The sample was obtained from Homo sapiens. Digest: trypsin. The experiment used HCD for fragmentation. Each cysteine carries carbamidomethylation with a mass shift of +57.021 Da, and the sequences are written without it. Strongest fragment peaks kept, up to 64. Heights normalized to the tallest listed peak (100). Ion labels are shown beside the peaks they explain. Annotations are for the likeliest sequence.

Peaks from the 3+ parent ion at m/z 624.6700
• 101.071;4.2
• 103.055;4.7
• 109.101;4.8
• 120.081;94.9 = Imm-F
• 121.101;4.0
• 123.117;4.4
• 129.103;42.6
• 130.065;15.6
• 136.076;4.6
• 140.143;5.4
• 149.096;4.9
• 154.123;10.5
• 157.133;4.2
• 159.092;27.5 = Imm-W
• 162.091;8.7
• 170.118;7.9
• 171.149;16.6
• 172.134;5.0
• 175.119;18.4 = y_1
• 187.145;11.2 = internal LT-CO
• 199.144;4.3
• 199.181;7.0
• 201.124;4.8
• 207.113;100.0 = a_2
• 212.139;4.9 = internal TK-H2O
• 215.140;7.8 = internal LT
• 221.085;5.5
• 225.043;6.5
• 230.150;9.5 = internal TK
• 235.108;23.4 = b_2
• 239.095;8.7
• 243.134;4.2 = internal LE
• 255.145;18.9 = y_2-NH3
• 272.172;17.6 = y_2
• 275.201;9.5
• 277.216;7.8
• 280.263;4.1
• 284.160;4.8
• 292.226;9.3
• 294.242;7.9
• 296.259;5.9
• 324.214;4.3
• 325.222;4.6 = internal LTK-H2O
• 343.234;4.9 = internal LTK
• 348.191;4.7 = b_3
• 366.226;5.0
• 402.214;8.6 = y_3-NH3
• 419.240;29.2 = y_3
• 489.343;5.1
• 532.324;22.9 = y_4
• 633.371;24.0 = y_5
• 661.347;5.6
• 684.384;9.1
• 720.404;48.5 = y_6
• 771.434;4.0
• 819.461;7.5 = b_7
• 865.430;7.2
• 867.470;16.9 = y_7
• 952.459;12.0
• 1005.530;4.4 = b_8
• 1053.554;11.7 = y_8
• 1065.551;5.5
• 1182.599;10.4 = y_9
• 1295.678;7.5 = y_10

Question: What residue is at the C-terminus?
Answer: R (arginine).

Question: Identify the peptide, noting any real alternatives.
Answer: SFLTKLEWFSTLFPR
Reliability: fairly confident
Close rivals: n/a

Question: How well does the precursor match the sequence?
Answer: theoretical_mz=624.6733; error=-5.3 ppm.

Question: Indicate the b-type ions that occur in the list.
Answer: b2, b3, b7 and b8.

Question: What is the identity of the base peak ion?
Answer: The ion at m/z 207.113 is a_2, corresponding to the first 2 residues (SF), charge 1+, minus CO.